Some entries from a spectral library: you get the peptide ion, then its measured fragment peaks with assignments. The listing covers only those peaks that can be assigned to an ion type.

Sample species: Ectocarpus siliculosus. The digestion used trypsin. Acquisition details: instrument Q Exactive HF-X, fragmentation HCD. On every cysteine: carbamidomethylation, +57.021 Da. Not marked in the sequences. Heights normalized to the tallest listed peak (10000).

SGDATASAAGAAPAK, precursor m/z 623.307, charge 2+
- 129.1024;3538 <y1-18>
- 130.0865;1584 <y1-17>
- 131.0812;627 <int. AS-28>
- 145.0607;2424 <b2>
- 147.1128;5638 <y1>
- 155.0818;516 <int. AT-18>
- 159.0769;1036 <int. AS>
- 169.0969;576 <int. AP>
- 173.0924;1014 <int. AT>
- 187.0717;658 <int. DA>
- 218.1499;2224 <y2>
- 244.0929;616 <int. GDA>
- 260.0877;9621 <b3>
- 297.1910;631 <y3-18>
- 303.1307;1018 <a4>
- 313.1147;797 <b4-18>
- 315.2026;10000 <y3>
- 331.1247;2545 <b4>
- 386.2397;2481 <y4>
- 414.1611;2153 <b5-18>
- 432.1712;1292 <b5>
- 449.2400;692 <y11-18(2+)>
- 485.1980;1591 <b6-18>
- 503.2113;516 <b6>
- 514.2983;2547 <y6>
- 585.3362;2933 <y7>
- 614.3059;1170 <p-18(2+)>
- 656.3732;2740 <y8>
- 743.4062;6255 <y9>
- 814.4418;5445 <y10>
- 915.4884;3862 <y11>
- 986.5206;730 <y12>
Confidence: secure, 99%